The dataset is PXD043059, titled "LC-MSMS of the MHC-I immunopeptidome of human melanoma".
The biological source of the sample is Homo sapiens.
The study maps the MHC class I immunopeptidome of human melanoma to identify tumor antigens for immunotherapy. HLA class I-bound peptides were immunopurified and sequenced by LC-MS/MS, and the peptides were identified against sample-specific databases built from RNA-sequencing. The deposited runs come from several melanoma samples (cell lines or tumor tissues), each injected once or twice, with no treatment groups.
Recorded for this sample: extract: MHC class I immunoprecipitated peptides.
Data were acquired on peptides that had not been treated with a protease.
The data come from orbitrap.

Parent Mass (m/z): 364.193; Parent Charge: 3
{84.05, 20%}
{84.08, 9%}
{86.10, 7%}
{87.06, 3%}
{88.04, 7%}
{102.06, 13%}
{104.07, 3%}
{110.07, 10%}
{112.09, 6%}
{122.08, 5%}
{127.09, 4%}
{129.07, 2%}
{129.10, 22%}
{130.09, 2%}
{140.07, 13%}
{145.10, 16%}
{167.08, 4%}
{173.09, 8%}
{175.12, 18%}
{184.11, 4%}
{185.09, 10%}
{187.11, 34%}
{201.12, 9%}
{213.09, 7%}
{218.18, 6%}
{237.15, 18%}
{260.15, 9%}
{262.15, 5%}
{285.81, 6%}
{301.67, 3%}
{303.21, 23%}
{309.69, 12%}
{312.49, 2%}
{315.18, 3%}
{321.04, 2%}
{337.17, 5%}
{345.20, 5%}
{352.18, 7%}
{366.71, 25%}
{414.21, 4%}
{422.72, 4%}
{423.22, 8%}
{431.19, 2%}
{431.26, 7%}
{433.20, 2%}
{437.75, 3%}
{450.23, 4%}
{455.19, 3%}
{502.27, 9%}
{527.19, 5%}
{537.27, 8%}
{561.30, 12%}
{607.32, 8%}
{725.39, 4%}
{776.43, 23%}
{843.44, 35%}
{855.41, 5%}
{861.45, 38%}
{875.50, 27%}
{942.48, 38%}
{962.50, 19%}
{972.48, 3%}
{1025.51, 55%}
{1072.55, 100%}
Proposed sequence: QTENVSRTR
ID confidence: near certain
PTMs: none | Monoisotopic mass: 1089.5527 Da | Share of listed intensity explained: 28% | Backbone bonds with an ion: 6 of 8 | Protein: Microtubule-associated protein 1S (MAP1S, Q66K74) | Neutral mass: 1089.557 Da | Order not shown by the fragments: S6-T8
Explained peaks: 175.12 is y1+, 260.15 is y4++, 309.69 is y5++, 366.71 is y6++, 861.45 is y7+, 962.50 is y8+, 502.27 is y4-NH3+, 843.44 is y7-H2O+, 422.72 is y7-NH3++, 213.09 is b2-NH3+, 455.19 is b4-H2O+, 84.05 is immonium E-H2O, 87.06 is immonium N, 102.06 is immonium E, 112.09 is immonium R-NH3